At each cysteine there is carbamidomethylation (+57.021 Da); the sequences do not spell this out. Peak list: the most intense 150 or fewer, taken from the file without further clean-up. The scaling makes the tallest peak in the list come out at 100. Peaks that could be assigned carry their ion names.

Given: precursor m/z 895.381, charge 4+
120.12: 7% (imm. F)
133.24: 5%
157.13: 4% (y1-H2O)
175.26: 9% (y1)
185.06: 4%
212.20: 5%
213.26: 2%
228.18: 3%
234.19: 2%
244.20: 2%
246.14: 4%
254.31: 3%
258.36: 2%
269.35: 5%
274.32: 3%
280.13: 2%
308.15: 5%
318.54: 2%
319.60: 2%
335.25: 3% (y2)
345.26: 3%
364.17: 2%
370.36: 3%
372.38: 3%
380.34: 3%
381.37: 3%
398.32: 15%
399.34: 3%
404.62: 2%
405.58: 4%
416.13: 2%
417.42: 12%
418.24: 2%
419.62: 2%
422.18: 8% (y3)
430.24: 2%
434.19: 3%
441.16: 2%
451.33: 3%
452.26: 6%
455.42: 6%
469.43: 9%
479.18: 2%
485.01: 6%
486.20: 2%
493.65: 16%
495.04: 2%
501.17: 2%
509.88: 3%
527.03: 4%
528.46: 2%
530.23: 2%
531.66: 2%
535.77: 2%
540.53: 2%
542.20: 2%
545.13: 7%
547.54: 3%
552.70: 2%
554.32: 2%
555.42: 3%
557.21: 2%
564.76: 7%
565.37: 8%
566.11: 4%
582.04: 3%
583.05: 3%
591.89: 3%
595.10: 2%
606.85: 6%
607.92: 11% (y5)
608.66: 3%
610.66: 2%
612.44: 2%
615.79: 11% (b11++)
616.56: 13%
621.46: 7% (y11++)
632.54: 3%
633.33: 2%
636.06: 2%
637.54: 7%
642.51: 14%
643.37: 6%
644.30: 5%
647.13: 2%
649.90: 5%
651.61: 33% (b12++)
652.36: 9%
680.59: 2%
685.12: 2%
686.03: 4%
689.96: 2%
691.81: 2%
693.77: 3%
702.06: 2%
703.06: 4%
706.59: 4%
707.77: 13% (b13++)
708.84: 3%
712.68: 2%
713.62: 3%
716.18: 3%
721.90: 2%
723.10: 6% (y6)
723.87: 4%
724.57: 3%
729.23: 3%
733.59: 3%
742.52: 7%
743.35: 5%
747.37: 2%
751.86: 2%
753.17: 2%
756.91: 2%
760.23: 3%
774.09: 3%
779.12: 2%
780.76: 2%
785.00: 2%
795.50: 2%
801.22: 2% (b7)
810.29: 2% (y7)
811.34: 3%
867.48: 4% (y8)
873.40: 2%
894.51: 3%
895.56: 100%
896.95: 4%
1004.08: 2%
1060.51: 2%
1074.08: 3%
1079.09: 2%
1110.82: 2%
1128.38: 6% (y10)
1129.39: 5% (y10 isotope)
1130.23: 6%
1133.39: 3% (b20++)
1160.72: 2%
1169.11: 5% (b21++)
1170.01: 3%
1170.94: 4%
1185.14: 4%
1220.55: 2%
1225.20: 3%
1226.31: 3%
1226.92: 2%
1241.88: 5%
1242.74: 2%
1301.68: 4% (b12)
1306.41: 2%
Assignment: QTFTGHESDINAICFFPNGEAICTGSDDASCR selected as M+1
ID confidence: possible
Next best: QTFTGHESDINAICFFPN(deam)GEAICTGSDDASCR - unlikely
Observed mass: 3577.495 Da (M+1 peak)

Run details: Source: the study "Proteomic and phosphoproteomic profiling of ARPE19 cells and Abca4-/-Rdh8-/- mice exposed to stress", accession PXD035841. Species listed for the study: Homo sapiens and Mus musculus. Experimental condition: genotype: Abca4-/-Rdh8-/- double knockout; material: retina. The peptides result from digestion with trypsin. Setup: Orbitrap Fusion Lumos, HCD. Fragment masses are of low resolution, good to about 0.5 m/z.